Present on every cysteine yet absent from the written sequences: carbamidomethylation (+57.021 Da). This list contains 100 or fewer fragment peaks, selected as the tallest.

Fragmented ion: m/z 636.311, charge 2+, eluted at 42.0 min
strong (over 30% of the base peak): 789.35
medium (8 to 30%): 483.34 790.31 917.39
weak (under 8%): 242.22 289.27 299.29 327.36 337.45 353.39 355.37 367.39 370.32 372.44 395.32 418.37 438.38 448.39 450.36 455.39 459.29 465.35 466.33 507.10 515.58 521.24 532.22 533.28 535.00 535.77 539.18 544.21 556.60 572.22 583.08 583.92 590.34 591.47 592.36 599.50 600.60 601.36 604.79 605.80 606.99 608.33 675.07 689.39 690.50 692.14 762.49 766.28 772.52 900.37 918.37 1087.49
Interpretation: ALGLQPCNEGGR
How sure: near certain, 99%
Mods: only the fixed ones; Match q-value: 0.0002; Species: Drosophila melanogaster; Measured neutral mass: 1270.607 Da; Order not shown by the fragments: A1-L2, P6-R12
What each peak is:
| m/z | ion |
|---|---|
| 242.22 | b3+ |
| 327.36 | a4+ |
| 355.37 | b4+ |
| 395.32 | y7++ |
| 455.39 | a5+ |
| 459.29 | y8++ |
| 483.34 | b5+ |
| 544.21 | y10++ |
| 789.35 | y7+ |
| 790.31 | y7+ M+1 |
| 900.37 | y8-NH3+ |
| 917.39 | y8+ |
| 918.37 | y8+ M+1 |
| 1087.49 | y10+ |

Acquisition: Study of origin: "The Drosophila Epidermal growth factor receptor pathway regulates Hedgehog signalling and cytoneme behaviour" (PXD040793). Organism of origin: Drosophila melanogaster. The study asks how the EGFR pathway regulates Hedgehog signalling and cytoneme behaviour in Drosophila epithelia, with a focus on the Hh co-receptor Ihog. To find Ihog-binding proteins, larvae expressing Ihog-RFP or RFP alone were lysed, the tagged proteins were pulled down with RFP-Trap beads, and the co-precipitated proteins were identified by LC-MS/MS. Cleaved with trypsin. The measurements used LTQ Orbitrap Velos as the mass spectrometer and CID for fragmentation. Fragments were measured at unit resolution, so match them within 0.5 m/z.